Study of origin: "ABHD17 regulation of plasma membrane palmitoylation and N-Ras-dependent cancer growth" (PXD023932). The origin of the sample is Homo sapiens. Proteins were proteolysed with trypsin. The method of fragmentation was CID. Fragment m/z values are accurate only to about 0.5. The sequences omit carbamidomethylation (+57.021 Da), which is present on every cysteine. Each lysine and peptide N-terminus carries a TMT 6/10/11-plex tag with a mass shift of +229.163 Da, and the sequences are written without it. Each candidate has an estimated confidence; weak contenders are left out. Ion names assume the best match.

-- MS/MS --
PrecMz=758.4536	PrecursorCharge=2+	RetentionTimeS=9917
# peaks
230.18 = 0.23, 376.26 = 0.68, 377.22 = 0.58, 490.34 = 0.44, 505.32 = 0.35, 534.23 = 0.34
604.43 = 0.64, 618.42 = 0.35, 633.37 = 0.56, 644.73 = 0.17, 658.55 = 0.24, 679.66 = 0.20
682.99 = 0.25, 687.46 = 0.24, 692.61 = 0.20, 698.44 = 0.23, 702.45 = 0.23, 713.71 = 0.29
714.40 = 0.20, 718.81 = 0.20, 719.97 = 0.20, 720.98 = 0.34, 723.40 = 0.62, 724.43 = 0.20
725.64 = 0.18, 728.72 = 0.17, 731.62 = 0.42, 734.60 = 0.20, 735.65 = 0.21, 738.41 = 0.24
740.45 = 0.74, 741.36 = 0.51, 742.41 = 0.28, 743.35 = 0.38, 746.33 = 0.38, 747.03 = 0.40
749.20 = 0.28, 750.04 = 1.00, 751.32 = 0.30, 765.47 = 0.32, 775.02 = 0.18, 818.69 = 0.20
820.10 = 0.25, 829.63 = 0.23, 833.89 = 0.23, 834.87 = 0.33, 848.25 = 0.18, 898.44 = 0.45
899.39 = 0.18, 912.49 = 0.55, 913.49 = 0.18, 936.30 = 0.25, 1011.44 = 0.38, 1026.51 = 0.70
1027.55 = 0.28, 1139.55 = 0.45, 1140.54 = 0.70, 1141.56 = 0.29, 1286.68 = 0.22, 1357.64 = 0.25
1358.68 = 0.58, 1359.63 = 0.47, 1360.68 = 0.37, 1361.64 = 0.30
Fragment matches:
| m/z | ion |
|---|---|
| 376.26 | y1 |
| 505.32 | y2 |
| 618.42 | y3 |
| 765.47 | y4 |
| 912.49 | y5 |
| 1026.51 | y6 |
| 1139.55 | y7 |
| 490.34 | b2 |
| 604.43 | b3 |
| 751.32 | b4 |
| 898.44 | b5 |
| 1011.44 | b6 |
| 1140.54 | b7 |
| 899.39 | b5 iso1 |
| 913.49 | y5 iso1 |
| 1027.55 | y6 iso1 |
| 1141.56 | b7 iso1 |
Peptide: FLNFFLEK
Reliability: very high
Chemical formula: C70[13C]8H116N12[15N]2O16 | Matched intensity: 33% | Bond coverage: 7 of 7 | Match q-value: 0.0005 | Protein match: Mucolipin-2 (MCOLN2, Q8IZK6) | Residues: 322-329 | Taxon: Homo sapiens | Observed mass: 1514.893 Da